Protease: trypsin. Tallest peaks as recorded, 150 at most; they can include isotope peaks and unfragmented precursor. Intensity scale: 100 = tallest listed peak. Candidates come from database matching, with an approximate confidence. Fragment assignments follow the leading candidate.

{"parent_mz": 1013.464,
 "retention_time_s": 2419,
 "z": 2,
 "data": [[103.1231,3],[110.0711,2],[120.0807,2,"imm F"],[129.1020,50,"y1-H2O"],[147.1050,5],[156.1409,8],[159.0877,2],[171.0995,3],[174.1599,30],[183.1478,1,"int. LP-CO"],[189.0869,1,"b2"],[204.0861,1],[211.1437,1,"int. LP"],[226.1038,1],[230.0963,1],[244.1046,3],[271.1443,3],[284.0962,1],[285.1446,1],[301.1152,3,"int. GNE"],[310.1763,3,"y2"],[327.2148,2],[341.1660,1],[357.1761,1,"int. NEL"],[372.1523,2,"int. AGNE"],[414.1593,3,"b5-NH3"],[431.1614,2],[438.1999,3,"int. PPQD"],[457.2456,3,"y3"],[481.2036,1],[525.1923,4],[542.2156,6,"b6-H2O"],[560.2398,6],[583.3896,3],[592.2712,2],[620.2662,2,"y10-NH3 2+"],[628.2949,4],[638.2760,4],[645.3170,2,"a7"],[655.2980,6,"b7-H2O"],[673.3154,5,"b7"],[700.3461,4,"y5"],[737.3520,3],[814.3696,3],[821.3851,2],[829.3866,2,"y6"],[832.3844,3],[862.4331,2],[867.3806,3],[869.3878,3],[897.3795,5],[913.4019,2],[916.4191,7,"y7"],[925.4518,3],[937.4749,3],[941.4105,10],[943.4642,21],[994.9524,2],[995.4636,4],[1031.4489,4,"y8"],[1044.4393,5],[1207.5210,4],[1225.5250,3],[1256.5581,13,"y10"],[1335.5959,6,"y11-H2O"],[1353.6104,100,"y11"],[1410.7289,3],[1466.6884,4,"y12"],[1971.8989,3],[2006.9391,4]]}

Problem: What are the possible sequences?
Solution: TSAGNELPPQDSEGWFYK, high

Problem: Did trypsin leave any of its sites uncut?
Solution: No missed cleavages.

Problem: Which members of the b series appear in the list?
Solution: b2 and b7.

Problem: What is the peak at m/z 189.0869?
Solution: That peak, m/z 189.0869, is b2: the first 2 residues (TS), charge 1+.

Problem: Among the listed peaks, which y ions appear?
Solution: y2, y3, y5, y6, y7, y8, y10, y11 and y12.